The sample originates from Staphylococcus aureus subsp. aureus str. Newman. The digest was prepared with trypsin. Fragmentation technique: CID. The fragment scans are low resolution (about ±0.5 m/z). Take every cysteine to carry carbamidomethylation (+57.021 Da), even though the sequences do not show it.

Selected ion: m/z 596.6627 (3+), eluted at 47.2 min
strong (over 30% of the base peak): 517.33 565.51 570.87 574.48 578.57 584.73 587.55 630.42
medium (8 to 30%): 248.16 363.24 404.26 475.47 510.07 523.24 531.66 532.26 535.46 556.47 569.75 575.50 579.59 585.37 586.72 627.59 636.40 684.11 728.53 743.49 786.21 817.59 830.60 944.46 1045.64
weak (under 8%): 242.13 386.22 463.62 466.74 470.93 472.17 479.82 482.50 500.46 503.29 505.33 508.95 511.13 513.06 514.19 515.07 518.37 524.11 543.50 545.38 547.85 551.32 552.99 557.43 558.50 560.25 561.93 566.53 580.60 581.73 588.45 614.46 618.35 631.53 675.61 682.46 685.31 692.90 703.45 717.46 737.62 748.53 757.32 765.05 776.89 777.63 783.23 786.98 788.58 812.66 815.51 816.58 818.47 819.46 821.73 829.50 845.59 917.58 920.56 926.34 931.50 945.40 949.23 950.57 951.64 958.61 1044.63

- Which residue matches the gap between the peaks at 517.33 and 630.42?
  The gap amounts to 113.09; the matching residue is leucine or isoleucine (L/I) at residue mass 113.08.

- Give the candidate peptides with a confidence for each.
  IKEATAETNSLIIEQK
Match confidence: 99%

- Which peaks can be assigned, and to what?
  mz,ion
242.13,b2
386.22,y3-H2O
404.26,y3
479.82,b9^2+
517.33,y4
518.37,y4 isotope
523.24,b10^2+ or y9^2+
570.87,b11-H2O^2+
587.55,y10^2+
627.59,b12-H2O^2+
630.42,y5
631.53,y5 isotope
636.40,b12^2+
684.11,b13-H2O^2+
743.49,y6
830.60,y7
944.46,y8
945.40,y8 isotope
958.61,b9
1045.64,y9 or b10

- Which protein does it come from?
  Uncharacterized protein (NWMN_2036, A0A0H3K9T3), residues 202 to 217.

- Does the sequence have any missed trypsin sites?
  Yes: after K2 (1 in all).